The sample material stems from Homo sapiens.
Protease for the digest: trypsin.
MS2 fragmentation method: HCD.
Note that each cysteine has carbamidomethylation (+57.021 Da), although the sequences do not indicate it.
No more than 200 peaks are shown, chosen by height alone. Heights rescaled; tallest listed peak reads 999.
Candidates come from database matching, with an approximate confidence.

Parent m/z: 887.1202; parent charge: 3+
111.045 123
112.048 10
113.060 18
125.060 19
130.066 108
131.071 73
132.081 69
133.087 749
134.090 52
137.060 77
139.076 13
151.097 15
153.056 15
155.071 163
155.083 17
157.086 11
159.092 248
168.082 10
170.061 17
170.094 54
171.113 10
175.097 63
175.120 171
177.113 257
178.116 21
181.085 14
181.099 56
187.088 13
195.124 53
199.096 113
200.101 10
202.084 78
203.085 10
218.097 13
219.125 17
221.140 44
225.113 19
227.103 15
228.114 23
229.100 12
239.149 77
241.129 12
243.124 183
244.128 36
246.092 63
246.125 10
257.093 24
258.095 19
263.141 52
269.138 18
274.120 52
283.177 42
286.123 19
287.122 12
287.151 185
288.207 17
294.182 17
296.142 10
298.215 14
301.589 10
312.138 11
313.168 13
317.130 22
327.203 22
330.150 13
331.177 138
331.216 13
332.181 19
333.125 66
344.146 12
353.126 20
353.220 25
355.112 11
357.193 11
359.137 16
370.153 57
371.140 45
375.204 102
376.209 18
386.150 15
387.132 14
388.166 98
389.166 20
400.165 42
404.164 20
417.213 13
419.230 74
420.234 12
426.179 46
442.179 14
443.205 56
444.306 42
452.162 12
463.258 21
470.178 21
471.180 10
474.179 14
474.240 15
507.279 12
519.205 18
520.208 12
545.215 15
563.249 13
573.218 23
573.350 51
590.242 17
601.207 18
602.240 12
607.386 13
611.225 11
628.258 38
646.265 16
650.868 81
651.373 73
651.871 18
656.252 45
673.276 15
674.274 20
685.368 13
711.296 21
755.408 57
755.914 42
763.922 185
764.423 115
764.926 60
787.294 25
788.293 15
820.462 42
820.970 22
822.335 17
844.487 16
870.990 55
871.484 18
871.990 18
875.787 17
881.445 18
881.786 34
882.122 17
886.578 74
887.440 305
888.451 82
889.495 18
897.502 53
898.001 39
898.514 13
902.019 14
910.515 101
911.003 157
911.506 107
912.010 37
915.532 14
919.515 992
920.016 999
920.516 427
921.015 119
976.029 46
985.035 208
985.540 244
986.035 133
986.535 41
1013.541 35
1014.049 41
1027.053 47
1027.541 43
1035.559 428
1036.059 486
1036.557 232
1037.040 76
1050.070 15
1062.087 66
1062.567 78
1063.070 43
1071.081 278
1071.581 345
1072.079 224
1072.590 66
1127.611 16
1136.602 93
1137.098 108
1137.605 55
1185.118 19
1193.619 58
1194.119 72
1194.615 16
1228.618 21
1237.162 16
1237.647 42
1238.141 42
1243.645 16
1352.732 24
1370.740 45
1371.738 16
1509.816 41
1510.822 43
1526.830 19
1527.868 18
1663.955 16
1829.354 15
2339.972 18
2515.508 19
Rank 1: WSNMATMPTLPETQAGIKEEIRR, 99%
Mods: none | Bond coverage: 13 of 22 | Source protein: RalA-binding protein 1 (RALBP1, Q15311) | Protein positions: 382-404 | Protein's organism: Homo sapiens | Observed mass: 2658.339 Da | Order not fixed by the main ion series: W1-S2, P11-E12, T13-E19, I21-R22
Ion assignments: 159.092 imm W, 171.113 int(GI), 175.120 y1+, 202.084 int(SN), 203.085 int(MA), 218.097 int(NM-CO), 227.103 int(PE), 229.100 int(MP), 246.092 int(NM), 246.125 a2+, 274.120 b2+, 312.138 int(TMP-H2O), 317.130 int(NMA), 330.150 int(TMP), 333.125 int(SNM), 370.153 b3-H2O+, 371.140 b3-NH3+, 388.166 b3+, 389.166 b3+ isotope, 404.164 int(SNMA), 444.306 y3+, 519.205 b4+, 520.208 b4+ isotope, 573.218 b5-NH3+, 573.350 y4+, 590.242 b5+, 650.868 y11++, 651.373 y11++ isotope, 651.871 y11++ 2nd isotope, 673.276 b6-H2O+, 685.368 y5-NH3+, 755.408 y13-NH3++, 755.914 y13-NH3++ isotope, 763.922 y13++, 764.423 y13++ isotope, 764.926 y13++ 2nd isotope, 820.462 y14++, 820.970 y14++ isotope, 822.335 b7+, 870.990 y15++, 871.484 y15++ isotope, 871.990 y15++ 2nd isotope, 881.445 precursor-NH3+++, 881.786 precursor-NH3+++ isotope, 882.122 precursor-NH3+++ 2nd isotope, 910.515 y16-H2O++, 911.003 y16-NH3++, 911.506 y16-NH3++ isotope, 912.010 y16-NH3++ 2nd isotope, 919.515 y16++, 920.016 y16++ isotope, 920.516 y16++ 2nd isotope, 921.015 y16++ 3rd isotope, 976.029 y17-H2O++, 985.035 y17++, 985.540 y17++ isotope, 986.035 y17++ 2nd isotope, 986.535 y17++ 3rd isotope, 1027.053 y18-NH3++, 1035.559 y18++, 1036.059 y18++ isotope, 1036.557 y18++ 2nd isotope, 1062.567 y19-NH3++, 1063.070 y19-NH3++ isotope, 1071.081 y19++, 1071.581 y19++ isotope, 1072.079 y19++ 2nd isotope, 1072.590 y19++ 3rd isotope, 1136.602 y20++, 1137.098 y20++ isotope, 1137.605 y20++ 2nd isotope, 1185.118 y21-NH3++, 1193.619 y21++, 1194.119 y21++ isotope, 1194.615 y21++ 2nd isotope, 1228.618 y22-NH3++, 1509.816 y13-NH3+, 1510.822 y13-NH3+ isotope, 1526.830 y13+